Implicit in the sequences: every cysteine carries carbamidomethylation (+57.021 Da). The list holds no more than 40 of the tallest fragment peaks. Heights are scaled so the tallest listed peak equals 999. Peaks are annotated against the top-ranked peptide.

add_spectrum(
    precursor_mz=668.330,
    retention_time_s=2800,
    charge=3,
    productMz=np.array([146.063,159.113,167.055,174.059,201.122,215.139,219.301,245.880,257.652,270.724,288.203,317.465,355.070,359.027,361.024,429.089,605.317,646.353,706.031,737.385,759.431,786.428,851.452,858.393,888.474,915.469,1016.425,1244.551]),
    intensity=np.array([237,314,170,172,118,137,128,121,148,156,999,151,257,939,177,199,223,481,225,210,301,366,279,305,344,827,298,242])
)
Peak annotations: 146.063 is a1, 174.059 is b1, 257.652 is y4-NH3++, 288.203 is y2, 646.353 is y5, 759.431 is y6, 786.428 is y13++, 858.393 is b14++, 888.474 is y7, 915.469 is y15++, 1016.425 is b8, 1244.551 is b10
Suggested sequence: [Acetyl]-MEEVAREEVEIDKDLR (0.90)
Modifications: acetylation on the N-terminus | Molecular formula: C83H139N23O32S | Calculated monoisotopic mass: 2001.9677 Da | Explained intensity: 55% | Cleavages seen: 7 of 15 | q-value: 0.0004 | Precursor neutral mass: 2001.968 Da | Residues the ladder does not order: V4-E8, D12-D14, L15-R16

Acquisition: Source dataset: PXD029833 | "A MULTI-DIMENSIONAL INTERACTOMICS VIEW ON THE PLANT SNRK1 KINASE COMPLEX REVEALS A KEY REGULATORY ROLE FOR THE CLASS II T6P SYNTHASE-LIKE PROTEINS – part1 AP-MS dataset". Sample from Arabidopsis thaliana. Enzyme: trypsin.